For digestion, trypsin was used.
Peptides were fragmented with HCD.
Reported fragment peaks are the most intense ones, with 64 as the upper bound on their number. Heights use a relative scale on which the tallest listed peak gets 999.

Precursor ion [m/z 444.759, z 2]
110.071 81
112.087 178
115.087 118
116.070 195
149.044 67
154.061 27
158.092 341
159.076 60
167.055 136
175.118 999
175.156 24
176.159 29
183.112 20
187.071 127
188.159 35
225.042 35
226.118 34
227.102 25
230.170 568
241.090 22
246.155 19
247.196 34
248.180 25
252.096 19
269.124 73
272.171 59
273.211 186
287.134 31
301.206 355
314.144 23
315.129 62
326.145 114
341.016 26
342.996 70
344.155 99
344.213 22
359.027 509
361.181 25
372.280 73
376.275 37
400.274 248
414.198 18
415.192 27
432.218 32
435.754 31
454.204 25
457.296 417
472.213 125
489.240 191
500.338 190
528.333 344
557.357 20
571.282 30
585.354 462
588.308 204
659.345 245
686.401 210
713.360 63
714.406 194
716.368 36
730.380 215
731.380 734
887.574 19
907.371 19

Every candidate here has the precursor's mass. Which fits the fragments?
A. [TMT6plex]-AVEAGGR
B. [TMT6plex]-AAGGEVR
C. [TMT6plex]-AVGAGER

Best fit: C
A count of matched b and y ions gives 6 for A, 4 for B and 10 for C.

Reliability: confident, 99%
Fragment assignments: 175.118 = y1 +R, 361.181 = y3 +GE, 432.218 = y4 +A, 489.240 = y5 +G, 588.308 = y6 +V, 301.206 = b1 +[TMT6plex]-A, 400.274 = b2 +V, 457.296 = b3 +G, 528.333 = b4 +A, 585.354 = b5 +G, 158.092 = y1-NH3, 287.134 = y2-NH3, 344.155 = y3-NH3, 415.192 = y4-NH3, 472.213 = y5-NH3, 571.282 = y6-NH3, 273.211 = a1, 372.280 = a2, 500.338 = a4, 557.357 = a5, 435.754 = precursor-H2O^2, 159.076 = int GE-CO, 187.071 = int GE, 315.129 = int GAGE, 112.087 = immonium R-NH3, 230.170 = whole tag